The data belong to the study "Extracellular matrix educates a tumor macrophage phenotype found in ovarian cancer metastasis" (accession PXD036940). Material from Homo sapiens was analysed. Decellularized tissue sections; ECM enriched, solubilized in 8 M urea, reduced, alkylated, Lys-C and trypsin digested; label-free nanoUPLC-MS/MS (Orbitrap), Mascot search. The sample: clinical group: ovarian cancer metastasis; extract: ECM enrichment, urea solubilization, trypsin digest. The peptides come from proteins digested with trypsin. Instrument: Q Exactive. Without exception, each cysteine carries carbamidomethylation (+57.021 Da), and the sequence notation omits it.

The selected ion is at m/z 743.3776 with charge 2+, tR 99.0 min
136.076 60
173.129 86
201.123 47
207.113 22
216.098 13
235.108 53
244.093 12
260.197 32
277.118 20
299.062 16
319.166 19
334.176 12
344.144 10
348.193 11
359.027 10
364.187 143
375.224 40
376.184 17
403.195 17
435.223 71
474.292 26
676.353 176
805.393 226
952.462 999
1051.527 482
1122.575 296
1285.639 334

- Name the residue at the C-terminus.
  K (lysine).

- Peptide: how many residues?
  Number of residues: 13.

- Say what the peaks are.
  136.076 Y immonium | 173.129 a2 | 201.123 b2 | 207.113 internal-YA-CO | 235.108 internal-YA | 260.197 y2 | 277.118 internal-FE | 334.176 internal-YAV | 348.193 internal-IYA | 364.187 b3 | 375.224 y3 | 376.184 internal-VFE | 403.195 y7(2+) | 435.223 b4 | 474.292 y4 | 676.353 y6 | 805.393 y7 | 952.462 y8 | 1051.527 y9 | 1122.575 y10 | 1285.639 y11

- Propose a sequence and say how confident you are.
  SIYAVFESDVN[+0.9840]LK (confident)

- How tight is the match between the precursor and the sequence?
  Expected m/z 743.3772; deviation +0.5 ppm.

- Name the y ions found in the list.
  y2, y3, y4, y6, y7, y8, y9, y10 and y11.

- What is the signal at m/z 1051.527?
  That's y9 at m/z 1051.527, in other words the last 9 residues (VFESDVNLK), charge 1+.

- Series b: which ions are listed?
  b2, b3 and b4.